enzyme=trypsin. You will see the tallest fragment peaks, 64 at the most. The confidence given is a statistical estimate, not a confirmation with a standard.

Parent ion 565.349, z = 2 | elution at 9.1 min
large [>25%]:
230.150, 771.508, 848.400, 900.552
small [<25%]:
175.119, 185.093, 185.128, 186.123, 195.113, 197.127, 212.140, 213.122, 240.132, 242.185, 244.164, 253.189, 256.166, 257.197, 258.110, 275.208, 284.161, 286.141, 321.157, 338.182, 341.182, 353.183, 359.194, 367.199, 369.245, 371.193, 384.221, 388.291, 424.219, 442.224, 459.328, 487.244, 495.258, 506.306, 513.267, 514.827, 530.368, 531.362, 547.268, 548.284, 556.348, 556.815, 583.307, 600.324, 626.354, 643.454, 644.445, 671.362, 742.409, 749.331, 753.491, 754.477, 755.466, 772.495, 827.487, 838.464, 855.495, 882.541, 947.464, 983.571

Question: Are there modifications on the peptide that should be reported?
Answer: The answer is no.

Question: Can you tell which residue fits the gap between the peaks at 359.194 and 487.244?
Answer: gap=128.050; residue=glutamine (Q); residue mass=128.059

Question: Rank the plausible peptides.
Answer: TKEQLAALKK
Assignment confidence: confident, 99%

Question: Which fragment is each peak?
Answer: 900.55 (y8), 230.15 (b2), 771.51 (y7), 275.21 (y2), 530.37 (y5), 514.83 (y9^2), 643.45 (y6), 359.19 (b3), 754.48 (y7-NH3), 882.54 (y8-H2O), 212.14 (b2-H2O), 459.33 (y4), 242.19 (int(LK)), 388.29 (y3), 855.50 (b8), 742.41 (b7), 341.18 (b3-H2O), 556.35 (parent-H2O^2), 256.17 (int(LAA)), 185.13 (int(LA)), 258.11 (int(EQ)), 353.18 (int(EQL-H2O)), 257.20 (y2-H2O), 371.19 (int(EQL)), 213.12 (b2-NH3), 384.22 (int(QLAA)), 838.46 (b8-NH3), 506.31 (y9-NH3^2), 583.31 (b5-NH3), 487.24 (b4)

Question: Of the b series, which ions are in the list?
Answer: b2, b3, b4, b7 and b8.

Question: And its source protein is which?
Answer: ATPase inhibitor, mitochondrial (ATP5IF1, M3YVR5, Mustela putorius), residues 60 to 69.